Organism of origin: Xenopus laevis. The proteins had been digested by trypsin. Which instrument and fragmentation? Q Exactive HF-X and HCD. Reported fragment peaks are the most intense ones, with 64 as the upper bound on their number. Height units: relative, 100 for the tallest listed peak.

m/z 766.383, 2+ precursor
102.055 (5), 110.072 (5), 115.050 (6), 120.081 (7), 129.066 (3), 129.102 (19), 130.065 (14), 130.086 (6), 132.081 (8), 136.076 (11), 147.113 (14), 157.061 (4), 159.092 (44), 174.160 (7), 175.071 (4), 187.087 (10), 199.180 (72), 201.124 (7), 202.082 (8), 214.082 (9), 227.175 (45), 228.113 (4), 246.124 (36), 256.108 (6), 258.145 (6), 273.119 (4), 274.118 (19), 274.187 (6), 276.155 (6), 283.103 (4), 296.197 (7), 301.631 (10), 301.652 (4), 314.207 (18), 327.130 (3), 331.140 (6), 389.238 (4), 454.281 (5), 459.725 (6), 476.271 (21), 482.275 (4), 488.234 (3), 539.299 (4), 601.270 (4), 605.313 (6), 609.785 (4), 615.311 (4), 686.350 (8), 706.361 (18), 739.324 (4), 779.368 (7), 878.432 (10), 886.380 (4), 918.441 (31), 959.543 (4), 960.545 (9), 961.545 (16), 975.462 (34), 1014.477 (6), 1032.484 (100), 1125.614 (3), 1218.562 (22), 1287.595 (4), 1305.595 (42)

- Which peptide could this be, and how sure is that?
  1. LLSWGGPDTESLEK, 99%

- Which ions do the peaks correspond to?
  y1 147.11
y2 276.16
y3 389.24
y4 476.27
y5 605.31
y6 706.36
y8 918.44
y8++ 459.73
y9 975.46
y9++ 488.23
y10 1032.48
y11 1218.56
y11++ 609.79
y12 1305.60
b2 227.18
b3 314.21
y1-H2O 129.10
y1-NH3 130.09
y2-H2O 258.15
y10-H2O 1014.48
y11-NH3++ 601.27
y12-H2O 1287.60
b3-H2O 296.20
b4-H2O 482.28
b5-H2O 539.30
a2 199.18
int GG 115.05
int LS 201.12
int SW-CO 246.12
int SW-H2O 256.11
int SW 274.12
int GGPD 327.13
int SWG 331.14
imm(E) 102.06
imm(W) 159.09

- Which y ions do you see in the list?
  y1, y2, y3, y4, y5, y6, y8, y9, y10, y11 and y12.